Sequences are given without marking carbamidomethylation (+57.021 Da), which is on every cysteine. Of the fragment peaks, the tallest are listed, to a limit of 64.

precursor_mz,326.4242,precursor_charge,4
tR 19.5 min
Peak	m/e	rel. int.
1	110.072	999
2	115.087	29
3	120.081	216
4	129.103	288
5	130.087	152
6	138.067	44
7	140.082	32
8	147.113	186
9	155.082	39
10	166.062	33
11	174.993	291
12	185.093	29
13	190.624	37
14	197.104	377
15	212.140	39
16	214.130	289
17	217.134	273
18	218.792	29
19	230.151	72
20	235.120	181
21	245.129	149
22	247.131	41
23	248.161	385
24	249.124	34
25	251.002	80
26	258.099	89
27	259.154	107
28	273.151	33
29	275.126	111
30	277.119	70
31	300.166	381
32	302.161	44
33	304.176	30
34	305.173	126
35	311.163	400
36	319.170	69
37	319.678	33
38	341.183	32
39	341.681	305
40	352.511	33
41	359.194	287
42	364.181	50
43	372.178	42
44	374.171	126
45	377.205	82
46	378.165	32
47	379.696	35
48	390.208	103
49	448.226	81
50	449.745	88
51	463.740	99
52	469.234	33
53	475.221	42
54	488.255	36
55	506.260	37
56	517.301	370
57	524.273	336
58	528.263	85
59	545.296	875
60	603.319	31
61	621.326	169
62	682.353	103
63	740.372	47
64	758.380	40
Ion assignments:
Imm-H	110.072
Imm-F	120.081
y1-H2O	129.103
y1-NH3	130.087
y1	147.113
b2-NH3	197.104
b2	214.130
PF-CO internal	217.134
y2-H2O	230.151
PH internal	235.120
PF internal	245.129
HH-CO internal	247.131
y2	248.161
FE-CO internal	249.124
b5 2+	273.151
HH internal	275.126
FE internal	277.119
y5-H2O 2+	302.161
y5 2+	311.163
b6 2+	341.681
b9 3+	352.511
y3-H2O	359.194
PHH internal	372.178
PFE internal	374.171
y3	377.205
FET internal	378.165
y6 2+	379.696
b7 2+	390.208
y7 2+	448.226
b8 2+	463.740
PPHH internal	469.234
PFET internal	475.221
y4-H2O	506.260
a5	517.301
y4	524.273
b9 2+	528.263
b5	545.296
y5-H2O	603.319
y5	621.326
b6	682.353
y6-H2O	740.372
y6	758.380
Candidates: {"GRPPHHPFETK": 0.99}
PTMs: none
Molecular formula: C59H87N19O15
Calculated monoisotopic mass: 1301.6629 Da
Error: +3.7 ppm
Share of listed intensity explained: 82%
Bonds covered: 8 of 10
Protein: Sclerostin (SOST, Q9BQB4)
Order taken from the database: G1-R2

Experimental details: The origin of the sample is Homo sapiens. The technique used to fragment the peptides was HCD.